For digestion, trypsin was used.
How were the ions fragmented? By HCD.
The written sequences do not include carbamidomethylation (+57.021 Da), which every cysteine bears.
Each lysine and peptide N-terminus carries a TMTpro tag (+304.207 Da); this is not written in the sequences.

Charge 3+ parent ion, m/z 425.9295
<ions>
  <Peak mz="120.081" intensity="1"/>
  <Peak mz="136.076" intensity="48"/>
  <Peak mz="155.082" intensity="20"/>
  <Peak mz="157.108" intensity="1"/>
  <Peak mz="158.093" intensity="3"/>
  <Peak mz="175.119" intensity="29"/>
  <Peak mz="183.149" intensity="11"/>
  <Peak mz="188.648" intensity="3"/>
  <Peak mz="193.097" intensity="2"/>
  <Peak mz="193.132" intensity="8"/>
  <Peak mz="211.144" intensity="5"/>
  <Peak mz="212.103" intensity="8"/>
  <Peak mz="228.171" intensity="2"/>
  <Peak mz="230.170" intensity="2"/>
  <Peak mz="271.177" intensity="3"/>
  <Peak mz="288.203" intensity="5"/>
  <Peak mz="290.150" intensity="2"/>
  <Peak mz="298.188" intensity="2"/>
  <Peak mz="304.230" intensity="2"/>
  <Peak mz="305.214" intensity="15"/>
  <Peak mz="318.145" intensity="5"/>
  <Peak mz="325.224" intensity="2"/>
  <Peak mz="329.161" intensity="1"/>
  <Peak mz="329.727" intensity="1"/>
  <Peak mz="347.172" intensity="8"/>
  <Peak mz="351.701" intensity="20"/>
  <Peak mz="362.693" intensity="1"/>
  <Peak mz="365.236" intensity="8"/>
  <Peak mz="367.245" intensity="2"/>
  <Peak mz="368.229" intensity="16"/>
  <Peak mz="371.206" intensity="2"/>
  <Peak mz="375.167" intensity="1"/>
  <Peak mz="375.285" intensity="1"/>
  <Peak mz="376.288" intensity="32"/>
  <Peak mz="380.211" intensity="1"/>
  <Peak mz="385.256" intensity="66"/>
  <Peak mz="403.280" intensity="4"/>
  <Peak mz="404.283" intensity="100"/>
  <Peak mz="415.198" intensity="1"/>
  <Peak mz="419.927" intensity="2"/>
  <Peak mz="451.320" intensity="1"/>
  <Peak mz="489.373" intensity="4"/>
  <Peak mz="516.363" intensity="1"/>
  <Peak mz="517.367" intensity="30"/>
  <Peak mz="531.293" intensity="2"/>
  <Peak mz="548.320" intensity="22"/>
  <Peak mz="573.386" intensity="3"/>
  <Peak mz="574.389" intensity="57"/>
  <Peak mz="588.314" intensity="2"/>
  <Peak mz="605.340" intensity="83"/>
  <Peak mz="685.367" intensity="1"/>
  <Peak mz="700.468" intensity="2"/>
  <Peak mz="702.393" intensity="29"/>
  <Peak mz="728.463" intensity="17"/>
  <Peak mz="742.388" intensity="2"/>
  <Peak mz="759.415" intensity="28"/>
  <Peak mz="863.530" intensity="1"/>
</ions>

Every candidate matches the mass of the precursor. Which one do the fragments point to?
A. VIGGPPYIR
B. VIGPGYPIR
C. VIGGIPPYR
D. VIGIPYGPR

Answer: B
Matching the b and y ions to the spectrum gives 11 for A, 14 for B, 8 for C and 8 for D.

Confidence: 0.99
Peak labels: y1 at 175.119, y2 at 288.203, y3 at 385.256, y3(2+) at 193.132, y4 at 548.320, y5 at 605.340, y6 at 702.393, y6(2+) at 351.701, y7 at 759.415, y7(2+) at 380.211, b1 at 404.283, b2 at 517.367, b3 at 574.389, b5 at 728.463, y1-H2O at 157.108, y1-NH3 at 158.093, y2-NH3 at 271.177, y3-H2O at 367.245, y3-NH3 at 368.229, y4-NH3 at 531.293, y5-NH3 at 588.314, y6-NH3 at 685.367, y7-NH3 at 742.388, a1 at 376.288, a2 at 489.373, a5 at 700.468, precursor-H2O(3+) at 419.927, internal-GP at 155.082, internal-PI-CO at 183.149, internal-PI at 211.144, internal-GPG at 212.103, internal-PGY at 318.145, internal-GPGY at 375.167, internal-PGYP at 415.198, Imm-Y at 136.076, intact tag at 305.214